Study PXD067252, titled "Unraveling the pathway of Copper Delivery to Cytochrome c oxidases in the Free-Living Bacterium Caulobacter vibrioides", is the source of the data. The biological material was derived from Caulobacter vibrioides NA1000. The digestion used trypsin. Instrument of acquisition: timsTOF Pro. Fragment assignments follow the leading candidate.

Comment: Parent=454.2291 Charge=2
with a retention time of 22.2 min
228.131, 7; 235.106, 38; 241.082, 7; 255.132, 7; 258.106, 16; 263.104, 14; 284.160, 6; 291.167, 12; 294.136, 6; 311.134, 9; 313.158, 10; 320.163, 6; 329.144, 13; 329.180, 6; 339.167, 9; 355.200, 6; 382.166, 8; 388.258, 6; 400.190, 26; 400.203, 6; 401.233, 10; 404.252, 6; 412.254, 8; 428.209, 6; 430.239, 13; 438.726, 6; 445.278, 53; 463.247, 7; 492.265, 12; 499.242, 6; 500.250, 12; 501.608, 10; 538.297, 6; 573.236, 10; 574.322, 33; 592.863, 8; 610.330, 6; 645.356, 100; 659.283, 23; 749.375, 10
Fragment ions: y(4) = 388.258, y(5) +G = 445.278, y(6) +E = 574.322, y(7) +A = 645.356, b(2) +DF = 263.104, b(6)-H2O = 573.236, a(2) = 235.106
Putative peptide: DFAEGAVAK
Probability correct: 99%
Mods: none
Share of listed intensity explained: 45%
Bond coverage: 4 of 8
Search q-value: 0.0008
From protein: UDP-N-acetylmuramoyl-L-alanyl-D-glutamate--2,6-diaminopimelate ligase (murE, Q9A595)
Protein positions: 47-55
Residues whose order the peaks leave open: D1-F2, A6-K9